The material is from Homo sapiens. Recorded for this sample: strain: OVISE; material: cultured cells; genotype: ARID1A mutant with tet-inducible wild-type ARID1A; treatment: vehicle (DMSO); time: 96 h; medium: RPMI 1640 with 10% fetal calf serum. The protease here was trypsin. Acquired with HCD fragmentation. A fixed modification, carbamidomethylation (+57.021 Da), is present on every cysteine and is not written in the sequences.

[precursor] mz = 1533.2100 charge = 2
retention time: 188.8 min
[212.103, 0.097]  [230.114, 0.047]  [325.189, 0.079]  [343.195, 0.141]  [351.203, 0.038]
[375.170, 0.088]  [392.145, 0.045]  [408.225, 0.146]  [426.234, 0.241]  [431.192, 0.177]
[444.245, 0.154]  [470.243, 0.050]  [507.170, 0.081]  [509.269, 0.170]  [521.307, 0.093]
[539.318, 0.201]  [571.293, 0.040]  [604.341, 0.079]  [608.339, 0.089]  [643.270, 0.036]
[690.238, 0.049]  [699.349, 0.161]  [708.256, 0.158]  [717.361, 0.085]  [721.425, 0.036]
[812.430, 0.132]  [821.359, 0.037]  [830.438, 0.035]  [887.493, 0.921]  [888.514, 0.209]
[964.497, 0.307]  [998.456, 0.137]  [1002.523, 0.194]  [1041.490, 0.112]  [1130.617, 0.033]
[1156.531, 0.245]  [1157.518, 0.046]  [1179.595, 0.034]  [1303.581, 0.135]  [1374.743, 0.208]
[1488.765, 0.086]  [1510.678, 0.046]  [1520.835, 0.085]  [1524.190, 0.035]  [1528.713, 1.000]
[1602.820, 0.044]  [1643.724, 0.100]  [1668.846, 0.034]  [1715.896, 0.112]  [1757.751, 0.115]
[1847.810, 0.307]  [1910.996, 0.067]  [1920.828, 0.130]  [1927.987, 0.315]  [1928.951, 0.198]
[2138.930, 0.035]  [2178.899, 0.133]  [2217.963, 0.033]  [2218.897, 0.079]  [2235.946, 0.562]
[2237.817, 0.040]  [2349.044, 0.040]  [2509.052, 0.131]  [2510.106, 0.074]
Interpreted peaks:
y3	351.20
y4	408.23
y5	509.27
y9	998.46
y11	1156.53
y12	1303.58
y14	1528.71
y15	1643.72
y16	1757.75
y17	1920.83
y19	2138.93
y20	2235.95
y21	2349.04
y22	2509.05
b3	343.20
b4	444.25
b6	717.36
b7	830.44
y6-18	604.34
y14-18	1510.68
y20-18	2217.96
b3-18	325.19
b4-18	426.23
b5-18	539.32
b6-18	699.35
b7-18	812.43
precursor-18(2+)	1524.19
internal QT-18	212.10
internal QT	230.11
internal TIC	375.17
Interpretation: TIQTICLPSMYNDPQFGTSCEITGFGK
Posterior probability: 0.98
PTMs: only the fixed ones | Elemental formula: C133H205N33O44S3 | Monoisotopic mass: 3064.3980 Da | Matched intensity: 51% | From protein: Urokinase-type plasminogen activator (PLAU, P00749) | Position in protein: 294-320 | Order taken from the database: T1-Q3, S9-M10, P14-Q15, G17-T18, S19-I22, F25-K27